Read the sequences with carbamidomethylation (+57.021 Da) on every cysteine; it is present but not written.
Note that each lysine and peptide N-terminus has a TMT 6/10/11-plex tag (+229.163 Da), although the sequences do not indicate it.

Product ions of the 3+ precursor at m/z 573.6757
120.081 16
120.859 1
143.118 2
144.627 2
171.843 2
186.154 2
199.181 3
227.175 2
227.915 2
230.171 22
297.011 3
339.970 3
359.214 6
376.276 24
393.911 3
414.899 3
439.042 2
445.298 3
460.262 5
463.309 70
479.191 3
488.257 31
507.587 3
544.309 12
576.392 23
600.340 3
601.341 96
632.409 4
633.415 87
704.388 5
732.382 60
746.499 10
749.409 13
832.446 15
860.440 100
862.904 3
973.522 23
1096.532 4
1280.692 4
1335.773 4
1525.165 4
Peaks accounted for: 199.181 -> internal LL-CO | 227.175 -> internal LL | 230.171 -> intact tag | 359.214 -> b1 | 376.276 -> y1 | 445.298 -> y2-H2O | 460.262 -> a2 | 463.309 -> y2 | 488.257 -> b2 | 576.392 -> y3 | 601.341 -> b3 | 633.415 -> y4 | 704.388 -> a4 | 732.382 -> b4 | 746.499 -> y5 | 832.446 -> a5 | 860.440 -> b5 | 973.522 -> b6
Putative peptide: EELMQLLGLSK 99%
Modified residues: only the fixed ones
Formula: C71[13C]8H137N15[15N]2O22S
Error: -0.1 ppm
Share of listed intensity explained: 86%
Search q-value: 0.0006
Residues whose order the peaks leave open: none

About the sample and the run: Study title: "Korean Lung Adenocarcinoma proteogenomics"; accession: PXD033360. The specimen is from Homo sapiens. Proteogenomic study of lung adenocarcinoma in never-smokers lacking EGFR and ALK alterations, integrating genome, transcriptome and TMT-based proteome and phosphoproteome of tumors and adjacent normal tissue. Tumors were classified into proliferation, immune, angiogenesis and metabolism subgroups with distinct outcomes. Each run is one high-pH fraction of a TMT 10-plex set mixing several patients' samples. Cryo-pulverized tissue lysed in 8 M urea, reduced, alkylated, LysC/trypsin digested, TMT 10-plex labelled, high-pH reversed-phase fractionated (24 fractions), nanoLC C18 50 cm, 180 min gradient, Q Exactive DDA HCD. Sample details: material: lung tissue; clinical group: never-smoker lung adenocarcinoma without EGFR or ALK alteration; extract: tryptic peptides, high-pH reversed-phase fraction, global proteome; fraction: 24. Peptides were produced with trypsin as the protease. The measurements used Q Exactive as the mass spectrometer and HCD for fragmentation.